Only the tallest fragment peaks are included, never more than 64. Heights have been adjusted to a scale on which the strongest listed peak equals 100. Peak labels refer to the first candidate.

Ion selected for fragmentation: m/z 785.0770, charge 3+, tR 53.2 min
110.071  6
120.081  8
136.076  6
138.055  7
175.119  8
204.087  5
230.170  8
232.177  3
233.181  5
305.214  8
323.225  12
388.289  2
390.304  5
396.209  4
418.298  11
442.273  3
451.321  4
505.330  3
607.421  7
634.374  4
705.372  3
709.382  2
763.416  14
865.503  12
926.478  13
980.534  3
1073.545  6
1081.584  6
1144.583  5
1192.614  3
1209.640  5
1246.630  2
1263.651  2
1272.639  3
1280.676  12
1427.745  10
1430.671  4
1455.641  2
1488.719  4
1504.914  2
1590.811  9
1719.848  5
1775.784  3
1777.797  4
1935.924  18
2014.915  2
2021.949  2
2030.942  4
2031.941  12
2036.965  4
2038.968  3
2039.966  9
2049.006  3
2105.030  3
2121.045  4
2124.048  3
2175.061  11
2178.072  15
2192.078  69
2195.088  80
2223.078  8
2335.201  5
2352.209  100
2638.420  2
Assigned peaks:
120.081 imm F
136.076 imm Y
175.119 y1
305.214 intact tag
390.304 a1
418.298 b1
505.330 b2
607.421 y2
634.374 b3
705.372 y9-H2O(2+)
763.416 b4
865.503 y4
926.478 b5
980.534 y5
1073.545 b6
1081.584 y6
1144.583 b7
1192.614 y7-NH3
1209.640 y7
1263.651 y8-NH3
1272.639 b8
1280.676 y8
1427.745 y9
1488.719 b10
1590.811 y10
1719.848 y11
1935.924 y13
Top candidate: [TMTpro]-ISEEYFAQTDEEK[TMTpro]R
Confidence: 99%
Elemental formula: C91[13C]14H163N21[15N]4O35; Matched intensity: 32%; Bonds covered: 12 of 13; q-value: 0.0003; Residues whose order the peaks leave open: none

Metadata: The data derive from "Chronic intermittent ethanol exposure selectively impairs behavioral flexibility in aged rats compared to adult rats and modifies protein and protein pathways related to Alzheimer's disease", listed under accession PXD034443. Derived from Rattus norvegicus. Recorded for this sample: material: hippocampus; time: aged (70 weeks old at start); tmt mix: ethanol gavage and water gavage rats; fraction: 18. Protein digestion was performed with trypsin. Which instrument? Q Exactive HF.